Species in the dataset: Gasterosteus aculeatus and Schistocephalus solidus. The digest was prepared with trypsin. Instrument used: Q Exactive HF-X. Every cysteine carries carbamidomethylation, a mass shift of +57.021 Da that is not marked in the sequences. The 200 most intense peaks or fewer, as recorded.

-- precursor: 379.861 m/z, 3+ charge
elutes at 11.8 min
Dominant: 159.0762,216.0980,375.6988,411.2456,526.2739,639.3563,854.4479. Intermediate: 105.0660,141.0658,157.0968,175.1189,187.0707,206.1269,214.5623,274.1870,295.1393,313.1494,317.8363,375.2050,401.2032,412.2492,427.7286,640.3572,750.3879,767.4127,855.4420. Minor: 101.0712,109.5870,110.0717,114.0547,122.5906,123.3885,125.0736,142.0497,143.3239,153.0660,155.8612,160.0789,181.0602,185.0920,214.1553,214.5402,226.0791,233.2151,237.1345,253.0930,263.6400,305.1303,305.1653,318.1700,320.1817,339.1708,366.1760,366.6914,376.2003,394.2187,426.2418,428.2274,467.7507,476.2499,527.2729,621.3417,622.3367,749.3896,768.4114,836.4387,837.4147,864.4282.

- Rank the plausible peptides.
  1. DAPSQLDHVR: confident, 99%

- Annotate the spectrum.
  Q immonium = 101.0712 | H immonium = 110.0717 | internal PS-CO = 157.0968 | a_2 = 159.0762 | a_2 isotope = 160.0789 | y_1 = 175.1189 | internal PS = 185.0920 | b_2 = 187.0707 | y_3 2+ = 206.1269 | internal SQ = 216.0980 | internal HV = 237.1345 | internal DH = 253.0930 | y_4 2+ = 263.6400 | y_2 = 274.1870 | internal PSQ-H2O = 295.1393 | internal PSQ = 313.1494 | y_8 3+ = 317.8363 | y_8 3+ isotope = 318.1700 | y_5 2+ = 320.1817 | internal LDH = 366.1760 | y_6-H2O 2+ = 375.2050 | y_6-NH3 2+ = 375.6988 | y_6-NH3 2+ isotope = 376.2003 | y_3-NH3 = 394.2187 | y_3 = 411.2456 | y_3 isotope = 412.2492 | y_7 2+ = 427.7286 | y_7 2+ isotope = 428.2274 | y_8 2+ = 476.2499 | y_4 = 526.2739 | y_4 isotope = 527.2729 | y_5-H2O = 621.3417 | y_5 = 639.3563 | y_5 isotope = 640.3572 | y_6-NH3 = 750.3879 | y_6 = 767.4127 | y_6 isotope = 768.4114 | y_7-H2O = 836.4387 | y_7-NH3 = 837.4147 | y_7 = 854.4479